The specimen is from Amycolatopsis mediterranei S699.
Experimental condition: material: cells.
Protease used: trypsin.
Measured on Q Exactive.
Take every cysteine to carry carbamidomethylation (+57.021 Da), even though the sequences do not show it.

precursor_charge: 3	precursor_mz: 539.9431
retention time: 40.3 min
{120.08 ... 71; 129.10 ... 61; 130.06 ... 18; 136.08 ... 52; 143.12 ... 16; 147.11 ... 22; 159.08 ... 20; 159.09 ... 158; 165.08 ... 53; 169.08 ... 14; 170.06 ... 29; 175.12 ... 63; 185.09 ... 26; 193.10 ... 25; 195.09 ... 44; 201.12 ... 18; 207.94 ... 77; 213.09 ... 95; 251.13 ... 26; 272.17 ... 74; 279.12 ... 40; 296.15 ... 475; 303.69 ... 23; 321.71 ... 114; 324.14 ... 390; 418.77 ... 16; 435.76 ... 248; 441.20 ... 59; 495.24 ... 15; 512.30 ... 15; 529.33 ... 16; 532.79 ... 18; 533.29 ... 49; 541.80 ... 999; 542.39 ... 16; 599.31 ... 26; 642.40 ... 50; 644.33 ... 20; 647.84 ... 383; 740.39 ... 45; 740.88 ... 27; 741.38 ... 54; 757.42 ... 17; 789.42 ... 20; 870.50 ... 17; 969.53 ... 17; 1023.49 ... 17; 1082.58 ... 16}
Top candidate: HWPDPDLDLTRPR
Confidence: very high, 99%
Formula: C72H108N22O21; Calculated mass: 1616.8059 Da; Precursor mass error: +0.9 ppm; Share of listed intensity explained: 81%; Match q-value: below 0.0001; Organism: Amycolatopsis mediterranei; Observed mass: 1616.807 Da; Order not fixed by the main ion series: P5-D6, T10-R11
Peak annotations:
159.09 → Imm-W
175.12 → y1
185.09 → int PD-CO
213.09 → int PD
272.17 → y2
296.15 → a2
321.71 → y5++
324.14 → b2
435.76 → y7++
441.20 → int DPDL
512.30 → y4-NH3
529.33 → y4
532.79 → y9-H2O++
533.29 → y9-NH3++
541.80 → y9++
599.31 → y10++
642.40 → y5
647.84 → y11++
740.39 → y6-NH3
740.88 → y12++
757.42 → y6
870.50 → y7
1082.58 → y9